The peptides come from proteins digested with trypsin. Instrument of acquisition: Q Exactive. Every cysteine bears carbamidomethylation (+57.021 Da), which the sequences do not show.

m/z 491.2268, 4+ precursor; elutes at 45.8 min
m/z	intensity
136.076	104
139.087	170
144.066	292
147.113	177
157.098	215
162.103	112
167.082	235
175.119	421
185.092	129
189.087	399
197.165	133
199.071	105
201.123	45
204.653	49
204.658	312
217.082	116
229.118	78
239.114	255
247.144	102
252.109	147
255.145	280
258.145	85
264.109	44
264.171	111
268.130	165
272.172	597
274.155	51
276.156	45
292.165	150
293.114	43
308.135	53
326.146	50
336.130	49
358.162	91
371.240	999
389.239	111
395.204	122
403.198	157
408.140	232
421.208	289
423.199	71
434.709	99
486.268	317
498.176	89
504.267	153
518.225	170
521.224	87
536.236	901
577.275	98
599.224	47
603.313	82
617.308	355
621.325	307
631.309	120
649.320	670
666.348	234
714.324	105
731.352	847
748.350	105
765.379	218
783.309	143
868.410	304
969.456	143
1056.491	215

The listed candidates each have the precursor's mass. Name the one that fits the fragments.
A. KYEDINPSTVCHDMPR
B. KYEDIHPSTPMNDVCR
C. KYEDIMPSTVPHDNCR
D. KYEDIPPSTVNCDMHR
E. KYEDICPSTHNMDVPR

KYEDICPSTHNMDVPR, labeled E. The b and y ions that match come to 6 for A, 5 for B, 6 for C, 5 for D and 15 for E.

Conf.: very strong
What each peak is: 136.076 imm Y | 157.098 int. PS-CO | 167.082 int. PS-H2O | 175.119 y1 | 185.092 int. PS | 189.087 int. ST | 201.123 int. DI-CO | 229.118 int. DI | 239.114 int. TH | 252.109 int. HN | 255.145 y2-NH3 | 264.171 a2 | 272.172 y2 | 274.155 b2-H2O | 292.165 b2 | 293.114 int. YE | 308.135 int. STH-H2O | 326.146 int. STH | 358.162 int. EDI | 371.240 y3 | 403.198 b3-H2O | 408.140 int. YED | 421.208 b3 | 423.199 int. PSTH | 434.709 y7^2+ | 486.268 y4 | 498.176 int. HNMD | 518.225 b4-H2O | 521.224 int. YEDI | 536.236 b4 | 577.275 y10^2+ | 617.308 y5 | 621.325 a5 | 631.309 b5-H2O | 649.320 b5 | 714.324 y6-NH3 | 731.352 y6 | 868.410 y7 | 969.456 y8 | 1056.491 y9